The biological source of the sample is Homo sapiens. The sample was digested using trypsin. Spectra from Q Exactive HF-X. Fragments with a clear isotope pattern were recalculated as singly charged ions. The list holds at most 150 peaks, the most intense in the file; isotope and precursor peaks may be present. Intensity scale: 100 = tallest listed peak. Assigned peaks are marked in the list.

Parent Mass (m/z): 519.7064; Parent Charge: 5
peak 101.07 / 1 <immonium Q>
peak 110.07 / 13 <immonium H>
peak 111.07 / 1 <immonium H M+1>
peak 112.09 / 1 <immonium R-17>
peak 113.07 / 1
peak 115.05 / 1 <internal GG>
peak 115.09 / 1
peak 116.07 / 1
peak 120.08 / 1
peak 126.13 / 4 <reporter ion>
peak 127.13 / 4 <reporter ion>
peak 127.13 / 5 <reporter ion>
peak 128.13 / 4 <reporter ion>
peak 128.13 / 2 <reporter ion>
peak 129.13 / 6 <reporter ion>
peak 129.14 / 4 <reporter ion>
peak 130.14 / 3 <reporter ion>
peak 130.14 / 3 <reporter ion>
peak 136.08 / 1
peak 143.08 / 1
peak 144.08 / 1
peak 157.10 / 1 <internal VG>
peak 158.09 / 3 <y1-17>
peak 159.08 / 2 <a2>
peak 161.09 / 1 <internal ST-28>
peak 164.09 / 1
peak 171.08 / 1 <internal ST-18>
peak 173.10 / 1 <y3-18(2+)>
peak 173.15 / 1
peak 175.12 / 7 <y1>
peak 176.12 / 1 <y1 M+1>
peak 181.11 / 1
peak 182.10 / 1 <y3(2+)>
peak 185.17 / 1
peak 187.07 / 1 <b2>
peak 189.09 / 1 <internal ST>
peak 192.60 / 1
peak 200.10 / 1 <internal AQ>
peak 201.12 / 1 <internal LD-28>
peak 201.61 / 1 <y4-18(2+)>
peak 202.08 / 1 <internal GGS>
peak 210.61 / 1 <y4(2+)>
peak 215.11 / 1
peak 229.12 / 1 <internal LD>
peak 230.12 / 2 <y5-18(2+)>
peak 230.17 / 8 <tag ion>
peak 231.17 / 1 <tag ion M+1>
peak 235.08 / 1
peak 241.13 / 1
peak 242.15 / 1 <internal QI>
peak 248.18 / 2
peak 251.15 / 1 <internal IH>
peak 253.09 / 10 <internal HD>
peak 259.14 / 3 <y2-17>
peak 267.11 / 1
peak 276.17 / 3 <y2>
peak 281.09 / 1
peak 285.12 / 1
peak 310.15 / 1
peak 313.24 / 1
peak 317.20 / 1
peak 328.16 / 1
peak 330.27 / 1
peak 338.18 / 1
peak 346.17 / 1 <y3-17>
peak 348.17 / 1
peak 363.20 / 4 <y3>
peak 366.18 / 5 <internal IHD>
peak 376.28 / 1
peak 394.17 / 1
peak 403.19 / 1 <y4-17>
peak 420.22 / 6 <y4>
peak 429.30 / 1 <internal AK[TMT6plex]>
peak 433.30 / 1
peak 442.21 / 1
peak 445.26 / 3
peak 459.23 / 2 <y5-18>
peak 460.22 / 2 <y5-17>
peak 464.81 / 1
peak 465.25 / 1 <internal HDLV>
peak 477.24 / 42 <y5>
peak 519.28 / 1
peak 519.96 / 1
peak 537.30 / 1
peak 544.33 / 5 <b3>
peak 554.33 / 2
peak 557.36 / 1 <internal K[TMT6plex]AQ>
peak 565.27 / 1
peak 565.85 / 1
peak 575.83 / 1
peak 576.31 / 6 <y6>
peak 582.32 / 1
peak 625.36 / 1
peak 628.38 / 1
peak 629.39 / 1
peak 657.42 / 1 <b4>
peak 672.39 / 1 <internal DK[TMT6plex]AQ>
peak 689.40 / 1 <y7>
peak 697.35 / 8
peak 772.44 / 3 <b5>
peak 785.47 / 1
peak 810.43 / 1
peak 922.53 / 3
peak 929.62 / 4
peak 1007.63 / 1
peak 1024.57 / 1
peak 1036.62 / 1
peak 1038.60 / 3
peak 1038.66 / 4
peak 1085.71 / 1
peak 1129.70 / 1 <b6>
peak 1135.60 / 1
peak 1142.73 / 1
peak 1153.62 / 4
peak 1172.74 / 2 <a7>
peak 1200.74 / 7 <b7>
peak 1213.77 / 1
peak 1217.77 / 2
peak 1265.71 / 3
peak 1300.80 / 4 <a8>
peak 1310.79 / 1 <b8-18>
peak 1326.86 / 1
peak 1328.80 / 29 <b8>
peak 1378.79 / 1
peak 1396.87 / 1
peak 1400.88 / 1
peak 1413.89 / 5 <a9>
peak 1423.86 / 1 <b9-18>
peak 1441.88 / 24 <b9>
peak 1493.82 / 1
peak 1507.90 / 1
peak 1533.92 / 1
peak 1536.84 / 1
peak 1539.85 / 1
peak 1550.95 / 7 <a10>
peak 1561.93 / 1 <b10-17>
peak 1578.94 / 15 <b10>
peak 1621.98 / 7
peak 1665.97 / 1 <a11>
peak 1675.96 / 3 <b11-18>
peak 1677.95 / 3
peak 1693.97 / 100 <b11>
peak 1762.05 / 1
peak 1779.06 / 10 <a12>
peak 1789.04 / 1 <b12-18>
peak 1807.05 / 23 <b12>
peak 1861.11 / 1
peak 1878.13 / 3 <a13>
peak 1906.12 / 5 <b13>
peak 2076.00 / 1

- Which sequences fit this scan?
  * DAK[TMT6plex]LDK[TMT6plex]AQIHDLVLVGGSTR (confidence 99%)

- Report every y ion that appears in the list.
  y1, y2, y3, y4, y5, y6 and y7.